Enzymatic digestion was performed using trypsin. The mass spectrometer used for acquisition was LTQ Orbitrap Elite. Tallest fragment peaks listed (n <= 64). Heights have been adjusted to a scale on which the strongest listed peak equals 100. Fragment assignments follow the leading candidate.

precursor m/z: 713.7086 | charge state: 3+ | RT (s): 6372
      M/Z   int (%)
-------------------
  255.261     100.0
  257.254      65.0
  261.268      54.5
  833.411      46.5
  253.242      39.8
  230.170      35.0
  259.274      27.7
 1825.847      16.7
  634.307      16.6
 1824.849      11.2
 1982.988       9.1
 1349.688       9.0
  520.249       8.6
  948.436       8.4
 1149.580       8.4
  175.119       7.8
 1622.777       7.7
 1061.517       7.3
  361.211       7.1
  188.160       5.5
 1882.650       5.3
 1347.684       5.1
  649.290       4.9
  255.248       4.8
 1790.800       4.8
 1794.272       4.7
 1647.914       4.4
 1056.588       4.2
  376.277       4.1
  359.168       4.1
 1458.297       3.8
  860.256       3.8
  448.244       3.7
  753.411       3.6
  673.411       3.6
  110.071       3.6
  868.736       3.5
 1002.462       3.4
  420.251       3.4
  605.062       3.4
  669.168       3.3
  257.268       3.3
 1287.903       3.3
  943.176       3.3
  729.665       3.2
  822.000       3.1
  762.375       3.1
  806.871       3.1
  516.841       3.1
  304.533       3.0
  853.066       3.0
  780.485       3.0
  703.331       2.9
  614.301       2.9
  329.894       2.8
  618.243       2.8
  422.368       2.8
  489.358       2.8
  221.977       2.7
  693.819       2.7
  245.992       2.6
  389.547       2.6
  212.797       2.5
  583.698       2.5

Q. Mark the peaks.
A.
175.119,y1 +R
520.249,y5
649.290,y6 +E
762.375,y7 +L
833.411,y8 +A
948.436,y9 +D
1061.517,y10 +I
753.411,y12(2+) +SK(tmt)
361.211,b1 +(tmt)-M
448.244,b2 +S
634.307,b4 +AD
359.168,y3-NH3
703.331,b5-H2O
420.251,a2
230.170,intact tag

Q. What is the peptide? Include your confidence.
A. (tmt)-MSADSK(tmt)IDALEGSNSR
Estimated confidence: secure, 99%

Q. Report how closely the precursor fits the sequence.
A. Taking 713.7087 as the calculated m/z, the error equals -0.2 ppm.